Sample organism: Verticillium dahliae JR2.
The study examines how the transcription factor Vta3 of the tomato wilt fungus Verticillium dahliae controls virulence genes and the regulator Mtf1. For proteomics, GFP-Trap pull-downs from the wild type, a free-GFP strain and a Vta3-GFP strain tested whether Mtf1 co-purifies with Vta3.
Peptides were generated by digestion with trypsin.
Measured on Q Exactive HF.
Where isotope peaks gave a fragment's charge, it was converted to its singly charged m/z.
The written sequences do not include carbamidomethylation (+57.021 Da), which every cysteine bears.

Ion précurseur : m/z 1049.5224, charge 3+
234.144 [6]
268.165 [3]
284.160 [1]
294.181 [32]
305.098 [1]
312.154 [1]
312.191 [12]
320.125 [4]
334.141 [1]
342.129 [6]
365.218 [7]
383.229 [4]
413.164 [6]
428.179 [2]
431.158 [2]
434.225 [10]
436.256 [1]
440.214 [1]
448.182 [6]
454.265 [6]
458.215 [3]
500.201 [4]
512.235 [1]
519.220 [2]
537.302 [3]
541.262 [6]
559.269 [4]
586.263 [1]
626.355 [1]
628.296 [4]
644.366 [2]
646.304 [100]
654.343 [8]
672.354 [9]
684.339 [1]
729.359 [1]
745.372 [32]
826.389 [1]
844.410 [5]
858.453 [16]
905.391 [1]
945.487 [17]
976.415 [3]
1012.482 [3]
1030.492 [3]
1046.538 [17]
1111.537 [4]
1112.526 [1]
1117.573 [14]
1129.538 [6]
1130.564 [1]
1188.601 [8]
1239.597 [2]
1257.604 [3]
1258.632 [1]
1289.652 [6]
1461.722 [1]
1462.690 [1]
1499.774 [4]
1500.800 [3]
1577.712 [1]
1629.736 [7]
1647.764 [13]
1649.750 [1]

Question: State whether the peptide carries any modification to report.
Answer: Yes. Present: deamidation on N3.

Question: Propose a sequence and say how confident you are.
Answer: LTN(+0.98)GTAIGDWVQGFDAPLTAATSLVPDEASK
Estimated probability: 90%

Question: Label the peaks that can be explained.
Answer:
| m/z | ion |
|---|---|
| 234.144 | y2 +SK |
| 434.225 | y4 +EA |
| 646.304 | y6 +PD |
| 745.372 | y7 +V |
| 858.453 | y8 +L |
| 945.487 | y9 +S |
| 1046.538 | y10 +T |
| 1117.573 | y11 +A |
| 1188.601 | y12 +A |
| 1289.652 | y13 +T |
| 1499.774 | y15 +PL |
| 559.269 | b6 |
| 672.354 | b7 +I |
| 844.410 | b9 +GD |
| 1030.492 | b10 +W |
| 1129.538 | b11 +V |
| 1257.604 | b12 +Q |
| 1461.722 | b14 +GF |
| 1647.764 | b16 +DA |
| 628.296 | y6-H2O |
| 312.154 | b3-H2O |
| 541.262 | b6-H2O |
| 654.343 | b7-H2O |
| 826.389 | b9-H2O |
| 1012.482 | b10-H2O |
| 1111.537 | b11-H2O |
| 1112.526 | b11-NH3 |
| 1239.597 | b12-H2O |
| 1629.736 | b16-H2O |
| 294.181 | int PLT-H2O |
| 312.191 | int PLT |
| 320.125 | int GFD |
| 334.141 | int FDA |
| 342.129 | int PDE |
| 383.229 | int APLT |
| 413.164 | int PDEA |
| 448.182 | int QGFD |
| 454.265 | int PLTAA |
| 500.201 | int PDEAS |